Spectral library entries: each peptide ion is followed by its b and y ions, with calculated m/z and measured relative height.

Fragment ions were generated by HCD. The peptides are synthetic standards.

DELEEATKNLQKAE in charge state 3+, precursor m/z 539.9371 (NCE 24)
148.060 (5) (y1)
219.098 (2) (y2)
245.077 (48) (b2)
347.193 (3) (y3)
358.161 (9) (b3)
415.740 (2) (y7²⁺)
466.264 (4) (y8²⁺)
475.251 (5) (y4)
487.203 (3) (b4)
501.783 (13) (y9²⁺)
515.738 (2) (b9²⁺)
566.304 (26) (y10²⁺)
588.335 (2) (y5)
630.825 (58) (y11²⁺)
687.367 (100) (y12²⁺)
702.378 (4) (y6)
735.875 (2) (b13²⁺)
751.888 (2) (y13²⁺)
788.331 (1) (b7)
1030.469 (2) (b9)

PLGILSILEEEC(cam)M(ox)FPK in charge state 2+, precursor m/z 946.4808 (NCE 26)
147.113 (2) (y1)
211.144 (19) (b2)
244.166 (37) (y2)
268.166 (54) (b3)
381.250 (99) (b4)
391.234 (14) (y3)
494.334 (68) (b5)
538.269 (7) (y4)
581.366 (38) (b6)
694.450 (25) (b7)
698.300 (20) (y5)
756.360 (2) (y12²⁺)
807.534 (23) (b8)
827.343 (21) (y6)
841.412 (4) (y14²⁺)
897.954 (3) (y15²⁺)
936.576 (14) (b9)
956.385 (42) (y7)
1065.619 (8) (b10)
1085.428 (65) (y8)
1194.662 (5) (b11)
1198.512 (100) (y9)
1311.596 (28) (y10)
1398.628 (55) (y11)
1501.728 (2) (b13)
1511.712 (33) (y12)
1648.796 (4) (b14)
1681.818 (5) (y14)

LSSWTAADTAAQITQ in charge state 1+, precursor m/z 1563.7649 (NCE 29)
248.124 (23) (y2)
489.267 (23) (y4)
631.341 (20) (y6)
646.320 (39) (b6)
717.357 (31) (b7)
832.384 (50) (b8)
933.431 (47) (b9)
1004.468 (79) (b10)
1075.505 (81) (b11)
1203.564 (100) (b12)
1316.648 (67) (b13)

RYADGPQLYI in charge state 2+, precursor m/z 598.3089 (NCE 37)
132.102 (11) (y1)
295.165 (30) (y2)
320.172 (2) (b2)
330.659 (6) (b6²⁺)
391.209 (6) (b3)
394.688 (4) (b7²⁺)
451.230 (4) (b8²⁺)
506.236 (57) (b4)
563.257 (59) (b5)
660.310 (6) (b6)
788.369 (100) (b7)
901.453 (39) (b8)
1064.516 (4) (b9)

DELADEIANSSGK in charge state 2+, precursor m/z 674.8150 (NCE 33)
147.113 (8) (y1)
204.134 (6) (y2)
245.077 (100) (b2)
291.166 (12) (y3)
358.161 (29) (b3)
378.198 (17) (y4)
429.198 (13) (b4)
492.241 (19) (y5)
544.225 (3) (b5)
563.278 (34) (y6)
673.268 (3) (b6)
676.362 (20) (y7)
805.405 (15) (y8)
920.432 (32) (y9)
991.469 (36) (y10)
1104.553 (10) (y11)

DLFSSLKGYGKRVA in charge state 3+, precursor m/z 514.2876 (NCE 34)
229.118 (33) (b2)
345.224 (4) (y3)
375.716 (3) (y7²⁺)
376.187 (3) (b3)
439.764 (19) (y8²⁺)
473.319 (2) (y4)
496.306 (10) (y9²⁺)
530.341 (13) (y5)
539.822 (28) (y10²⁺)
583.338 (81) (y11²⁺)
656.872 (100) (y12²⁺)
693.404 (7) (y6)
750.426 (41) (y7)
878.521 (12) (y8)
991.605 (2) (y9)
1078.637 (2) (y10)